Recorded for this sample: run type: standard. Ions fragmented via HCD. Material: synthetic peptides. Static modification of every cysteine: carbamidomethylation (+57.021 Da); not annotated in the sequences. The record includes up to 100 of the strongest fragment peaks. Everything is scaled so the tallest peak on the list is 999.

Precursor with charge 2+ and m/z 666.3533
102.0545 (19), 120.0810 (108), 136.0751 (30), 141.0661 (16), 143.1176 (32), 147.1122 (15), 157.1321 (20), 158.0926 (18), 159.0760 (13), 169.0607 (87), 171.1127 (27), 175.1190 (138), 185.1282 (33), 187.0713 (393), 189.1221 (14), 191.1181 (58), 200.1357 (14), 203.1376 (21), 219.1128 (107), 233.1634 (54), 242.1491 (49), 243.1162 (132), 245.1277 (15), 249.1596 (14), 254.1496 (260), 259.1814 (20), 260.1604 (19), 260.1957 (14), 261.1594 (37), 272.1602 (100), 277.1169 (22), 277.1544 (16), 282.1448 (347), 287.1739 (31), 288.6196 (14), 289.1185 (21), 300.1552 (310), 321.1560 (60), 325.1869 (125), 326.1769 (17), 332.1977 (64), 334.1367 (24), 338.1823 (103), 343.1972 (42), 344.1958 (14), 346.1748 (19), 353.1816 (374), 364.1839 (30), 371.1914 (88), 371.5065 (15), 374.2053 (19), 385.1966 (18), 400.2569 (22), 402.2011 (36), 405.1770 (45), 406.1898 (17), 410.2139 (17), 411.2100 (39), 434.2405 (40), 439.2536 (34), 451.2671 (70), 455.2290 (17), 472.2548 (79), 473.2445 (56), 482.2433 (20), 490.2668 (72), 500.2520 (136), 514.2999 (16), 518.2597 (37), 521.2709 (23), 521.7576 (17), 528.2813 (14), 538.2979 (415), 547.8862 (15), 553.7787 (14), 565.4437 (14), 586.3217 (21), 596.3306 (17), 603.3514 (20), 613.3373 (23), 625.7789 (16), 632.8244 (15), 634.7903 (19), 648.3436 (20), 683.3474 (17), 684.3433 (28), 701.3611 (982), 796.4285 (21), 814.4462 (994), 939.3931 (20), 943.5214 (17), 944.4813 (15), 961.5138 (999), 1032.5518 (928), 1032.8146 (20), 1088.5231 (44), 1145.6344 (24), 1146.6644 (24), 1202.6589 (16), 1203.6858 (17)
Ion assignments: 175.1190 is y1+ +R | 338.1823 is y2+ +Y | 451.2671 is y3+ +L | 538.2979 is y4+ +S | 701.3611 is y5+ +Y | 814.4462 is y6+ +L | 961.5138 is y7+ +F | 1032.5518 is y8+ +A | 1145.6344 is y9+ +I | 1202.6589 is y10+ +G | 187.0713 is b2+ +EG | 300.1552 is b3+ +I | 371.1914 is b4+ +A | 518.2597 is b5+ +F | 158.0926 is y1-NH3+ | 321.1560 is y2-NH3+ | 434.2405 is y3-NH3+ | 521.2709 is y4-NH3+ | 683.3474 is y5-H2O+ | 796.4285 is y6-H2O+ | 944.4813 is y7-NH3+ | 472.2548 is y7-H2O++ | 169.0607 is b2-H2O+ | 282.1448 is b3-H2O+ | 353.1816 is b4-H2O+ | 500.2520 is b5-H2O+ | 613.3373 is b6-H2O+ | 102.0545 is a1+ | 159.0760 is a2+ | 272.1602 is a3+ | 343.1972 is a4+ | 490.2668 is a5+ | 143.1176 is int(GI-CO) | 157.1321 is int(IA-CO) | 171.1127 is int(GI) | 185.1282 is int(IA) | 191.1181 is int(AF-CO) | 219.1128 is int(AF) | 233.1634 is int(FL-CO) | 242.1491 is int(GIA) | 249.1596 is int(LY-CO) | 261.1594 is int(FL) | 277.1544 is int(LY) | 332.1977 is int(IAF) | 346.1748 is int(LYS-H2O) | 364.1839 is int(LYS) | 120.0810 is immonium F | 136.0751 is immonium Y
Possible peptides:
#1 EGIAFLYSLYR	near certain
Intensity explained: 83%; Cleavages seen: 10 of 10; Observed mass: 1330.692 Da; Residues the ladder does not order: none